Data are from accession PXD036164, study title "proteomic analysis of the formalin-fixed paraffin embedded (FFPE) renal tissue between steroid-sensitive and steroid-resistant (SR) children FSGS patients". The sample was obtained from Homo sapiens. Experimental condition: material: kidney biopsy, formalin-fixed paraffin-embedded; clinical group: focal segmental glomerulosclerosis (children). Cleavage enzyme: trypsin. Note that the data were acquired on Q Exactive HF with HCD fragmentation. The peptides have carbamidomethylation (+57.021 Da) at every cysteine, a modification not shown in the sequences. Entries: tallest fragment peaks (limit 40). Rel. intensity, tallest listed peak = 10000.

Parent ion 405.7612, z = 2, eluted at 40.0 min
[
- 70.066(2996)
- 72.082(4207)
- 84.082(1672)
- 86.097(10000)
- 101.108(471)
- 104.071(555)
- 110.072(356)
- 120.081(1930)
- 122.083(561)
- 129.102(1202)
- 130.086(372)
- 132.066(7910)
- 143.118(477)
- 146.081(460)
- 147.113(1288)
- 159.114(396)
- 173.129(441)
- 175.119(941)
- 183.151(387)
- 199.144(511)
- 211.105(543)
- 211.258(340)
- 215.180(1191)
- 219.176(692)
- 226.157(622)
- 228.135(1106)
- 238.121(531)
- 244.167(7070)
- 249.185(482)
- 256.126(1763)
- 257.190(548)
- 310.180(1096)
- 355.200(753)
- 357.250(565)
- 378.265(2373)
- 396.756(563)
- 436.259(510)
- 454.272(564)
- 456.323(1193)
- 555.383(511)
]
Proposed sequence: [Formyl]-NLVVIPK (85%) or none of these (15%)
Formula: C38H67N9O10
Theoretical neutral mass: 809.5011 Da
Matched intensity: 64%
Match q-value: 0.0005
Source protein: Aldo-keto reductase family 1 member B1 (AKR1B1, P15121)
Position in protein: 257-263
Observed mass: 809.508 Da
Order not fixed by the main ion series: N1-L2
Ion assignments:
70.066  imm(P)
72.082  imm(V)
84.082  imm(K-NH3)
86.097  imm(L/I)
101.108  imm(K)
129.102  y1-H2O
130.086  y1-NH3
147.113  y1
199.144  int VV
226.157  y2-H2O
228.135  a2
238.121  b2-H2O
244.167  y2
256.126  b2
355.200  b3
357.250  y3
396.756  prec-H2O²⁺
436.259  b4-H2O
454.272  b4
456.323  y4
555.383  y5